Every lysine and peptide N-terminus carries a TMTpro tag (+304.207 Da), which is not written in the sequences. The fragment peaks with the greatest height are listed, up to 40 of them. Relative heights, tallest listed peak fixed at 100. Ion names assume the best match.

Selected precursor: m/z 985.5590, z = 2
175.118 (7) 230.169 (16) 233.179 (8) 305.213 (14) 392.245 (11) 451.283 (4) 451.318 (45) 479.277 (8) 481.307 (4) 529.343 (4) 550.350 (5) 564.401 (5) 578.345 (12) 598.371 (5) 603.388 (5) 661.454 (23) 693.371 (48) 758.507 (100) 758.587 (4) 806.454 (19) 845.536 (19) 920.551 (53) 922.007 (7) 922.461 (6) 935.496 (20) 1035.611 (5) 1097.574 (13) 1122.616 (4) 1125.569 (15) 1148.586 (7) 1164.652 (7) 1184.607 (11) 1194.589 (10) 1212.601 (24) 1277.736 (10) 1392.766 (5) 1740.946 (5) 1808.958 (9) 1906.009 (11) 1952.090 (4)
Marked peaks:
| m/z | ion |
|---|---|
| 451.32 | y_1 |
| 564.40 | y_2 |
| 661.45 | y_3 |
| 758.51 | y_4 |
| 845.54 | y_5 |
| 1035.61 | y_6 |
| 1164.65 | y_7 |
| 1277.74 | y_8 |
| 1392.77 | y_9 |
| 392.25 | b_1 |
| 479.28 | b_2 |
| 578.35 | b_3 |
| 693.37 | b_4 |
| 806.45 | b_5 |
| 935.50 | b_6 |
| 1125.57 | b_7 |
| 1212.60 | b_8 |
| 1194.59 | b_8-H2O |
| 451.28 | a_2 |
| 550.35 | a_3 |
| 1097.57 | a_7 |
| 1184.61 | a_8 |
| 305.21 | tag ion |
Call: SSVDLEW[Trp->Kynurenin]SPPLK [90%]
Formula: C77[13C]14H146N16[15N]4O27
Matched intensity: 73%
Cleavages seen: 11 of 11
Protein's organism: Mus musculus
Observed mass: 1969.103 Da
Order not fixed by the main ion series: none

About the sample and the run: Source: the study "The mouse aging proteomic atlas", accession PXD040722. Species sampled: Mus musculus. The sample: strain: C57BL/6J; genotype: wild type; mixed in run: ages 6, 15, 24 and 30 months. Proteolysis: trypsin. The mass spectrometer was Orbitrap Fusion Lumos.